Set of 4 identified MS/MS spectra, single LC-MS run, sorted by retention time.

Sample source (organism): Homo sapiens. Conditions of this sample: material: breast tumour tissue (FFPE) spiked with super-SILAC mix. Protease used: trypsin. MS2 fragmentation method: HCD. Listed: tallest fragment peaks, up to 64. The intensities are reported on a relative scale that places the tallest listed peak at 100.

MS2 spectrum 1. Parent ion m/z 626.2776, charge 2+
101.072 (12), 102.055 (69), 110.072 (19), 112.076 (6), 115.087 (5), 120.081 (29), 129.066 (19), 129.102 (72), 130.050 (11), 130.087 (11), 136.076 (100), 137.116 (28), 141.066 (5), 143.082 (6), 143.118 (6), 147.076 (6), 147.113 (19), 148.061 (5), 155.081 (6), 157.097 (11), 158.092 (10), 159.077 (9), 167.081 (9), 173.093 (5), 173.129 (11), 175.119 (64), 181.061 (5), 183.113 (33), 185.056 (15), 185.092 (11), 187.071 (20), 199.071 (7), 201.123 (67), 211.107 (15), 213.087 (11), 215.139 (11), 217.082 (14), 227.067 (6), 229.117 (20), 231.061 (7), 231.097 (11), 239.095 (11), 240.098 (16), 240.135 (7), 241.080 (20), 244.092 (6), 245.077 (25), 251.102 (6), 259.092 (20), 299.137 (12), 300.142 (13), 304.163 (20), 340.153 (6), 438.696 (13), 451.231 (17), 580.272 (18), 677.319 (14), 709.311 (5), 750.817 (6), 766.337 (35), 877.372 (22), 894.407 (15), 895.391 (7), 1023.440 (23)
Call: EVQ[Deamidated]QGEEFER
Probability: 85%
Calculated monoisotopic mass: 1250.5415 Da | Matched intensity: 39% | Bond coverage: 7 of 9 | Protein: Adenylate kinase isoenzyme 1 (AK1, P00568) | Location: 98-107
Fragment annotation: 175.119 y1, 304.163 y2, 451.231 y3, 580.272 y4, 709.311 y5, 766.337 y6, 1023.440 y8, 229.117 b2, 158.092 y1-NH3, 877.372 y7-NH3, 438.696 y7-H2O++, 211.107 b2-H2O, 340.153 b3-H2O, 102.055 a1, 201.123 a2, 101.072 immonium Q, 120.081 immonium F

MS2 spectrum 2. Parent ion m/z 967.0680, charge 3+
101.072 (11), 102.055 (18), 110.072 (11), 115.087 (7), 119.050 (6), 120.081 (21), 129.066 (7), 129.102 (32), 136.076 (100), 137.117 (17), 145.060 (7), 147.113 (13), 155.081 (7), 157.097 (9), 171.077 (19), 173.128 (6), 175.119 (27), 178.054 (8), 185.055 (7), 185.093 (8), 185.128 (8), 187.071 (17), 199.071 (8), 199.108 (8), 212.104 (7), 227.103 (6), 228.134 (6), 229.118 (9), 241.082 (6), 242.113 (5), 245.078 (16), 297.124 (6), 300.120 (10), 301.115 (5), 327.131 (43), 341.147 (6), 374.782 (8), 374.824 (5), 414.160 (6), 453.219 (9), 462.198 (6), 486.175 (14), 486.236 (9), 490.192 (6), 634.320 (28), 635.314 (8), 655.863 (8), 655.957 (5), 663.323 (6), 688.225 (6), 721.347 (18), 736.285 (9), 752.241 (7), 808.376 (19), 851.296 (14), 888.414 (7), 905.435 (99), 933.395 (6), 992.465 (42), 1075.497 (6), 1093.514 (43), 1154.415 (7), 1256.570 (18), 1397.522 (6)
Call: SGSM[Oxidation]EEDVDTSPGGDYYTSPSSPTSSSR
Probability: 90%
Calculated monoisotopic mass: 2898.1621 Da | Matched intensity: 61% | Bond coverage: 11 of 27 | Protein: Nuclear factor 1 C-type (NFIC, P08651) | Location: 284-311
Fragment annotation: 175.119 y1, 634.320 y6, 721.347 y7, 808.376 y8, 905.435 y9, 453.219 y9++, 992.465 y10, 1093.514 y11, 1256.570 y12, 145.060 b2, 752.241 b7, 1154.415 b11, 888.414 y9-NH3, 1075.497 y11-H2O, 155.081 internal-PG, 157.097 internal-SP-CO, 185.093 internal-SP, 199.108 internal-PT, 212.104 internal-PGG, 242.113 internal-SPG, 245.078 internal-ED, 327.131 internal-YY, 490.192 internal-PGGDY, 102.055 immonium E, 136.076 immonium Y

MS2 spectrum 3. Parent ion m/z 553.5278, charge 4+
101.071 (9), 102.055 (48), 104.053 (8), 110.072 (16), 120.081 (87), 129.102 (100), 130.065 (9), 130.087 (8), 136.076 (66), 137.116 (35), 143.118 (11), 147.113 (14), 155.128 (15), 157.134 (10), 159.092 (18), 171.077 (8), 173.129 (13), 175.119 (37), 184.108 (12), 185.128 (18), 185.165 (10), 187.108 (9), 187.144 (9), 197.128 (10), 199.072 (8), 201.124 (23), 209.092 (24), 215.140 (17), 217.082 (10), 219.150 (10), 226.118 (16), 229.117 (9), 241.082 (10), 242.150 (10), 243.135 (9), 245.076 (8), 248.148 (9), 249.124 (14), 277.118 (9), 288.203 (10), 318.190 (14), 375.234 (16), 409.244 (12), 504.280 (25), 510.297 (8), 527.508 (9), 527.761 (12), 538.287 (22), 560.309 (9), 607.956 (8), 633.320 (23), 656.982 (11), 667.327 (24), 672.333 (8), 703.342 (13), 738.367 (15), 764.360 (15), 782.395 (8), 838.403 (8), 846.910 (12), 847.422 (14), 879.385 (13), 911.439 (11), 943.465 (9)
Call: NKFEEAERSLKDMEESIR
Probability: 98%
Calculated monoisotopic mass: 2210.0637 Da | Matched intensity: 34% | Bond coverage: 11 of 17 | Protein: Glucosidase 2 subunit beta (PRKCSH, P14314) | Location: 375-392
Fragment annotation: 175.119 y1, 288.203 y2, 375.234 y3, 504.280 y4, 633.320 y5, 764.360 y6, 879.385 y7, 782.395 y13++, 846.910 y14++, 911.439 y15++, 607.956 y15+++, 656.982 y16+++, 738.367 y12-NH3++, 838.403 y14-NH3++, 226.118 b2-NH3, 102.055 immonium E, 104.053 immonium M, 120.081 immonium F

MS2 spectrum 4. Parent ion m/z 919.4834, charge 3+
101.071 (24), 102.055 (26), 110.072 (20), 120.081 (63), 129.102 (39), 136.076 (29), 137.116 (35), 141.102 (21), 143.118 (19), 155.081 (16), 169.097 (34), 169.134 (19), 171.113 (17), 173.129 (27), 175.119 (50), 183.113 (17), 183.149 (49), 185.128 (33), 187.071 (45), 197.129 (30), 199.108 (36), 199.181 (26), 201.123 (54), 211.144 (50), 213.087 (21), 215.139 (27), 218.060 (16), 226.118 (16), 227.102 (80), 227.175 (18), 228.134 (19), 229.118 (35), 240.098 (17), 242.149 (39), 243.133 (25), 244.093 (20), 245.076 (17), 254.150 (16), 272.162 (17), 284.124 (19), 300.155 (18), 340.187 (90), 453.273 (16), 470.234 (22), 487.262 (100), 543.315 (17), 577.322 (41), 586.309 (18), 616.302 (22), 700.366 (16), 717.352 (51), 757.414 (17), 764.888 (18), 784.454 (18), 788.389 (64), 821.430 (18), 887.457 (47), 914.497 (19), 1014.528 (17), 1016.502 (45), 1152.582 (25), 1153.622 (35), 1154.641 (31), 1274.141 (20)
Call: LPELFETGRQLLDEVEVATEPAGSR
Probability: 99%
Calculated monoisotopic mass: 2755.4028 Da | Matched intensity: 44% | Bond coverage: 13 of 24 | Protein: Immunoglobulin-binding protein 1 (IGBP1, P78318) | Location: 12-36
Fragment annotation: 175.119 y1, 487.262 y5, 616.302 y6, 717.352 y7, 788.389 y8, 1016.502 y10, 1014.528 y19++, 1152.582 y21++, 211.144 b2, 340.187 b3, 453.273 b4, 887.457 b8, 586.309 b10++, 821.430 b14++, 470.234 y5-NH3, 183.149 a2, 226.118 internal-PAG, 254.150 internal-VAT-H2O, 272.162 internal-VAT, 300.155 internal-EVA, 101.071 immonium Q, 102.055 immonium E, 120.081 immonium F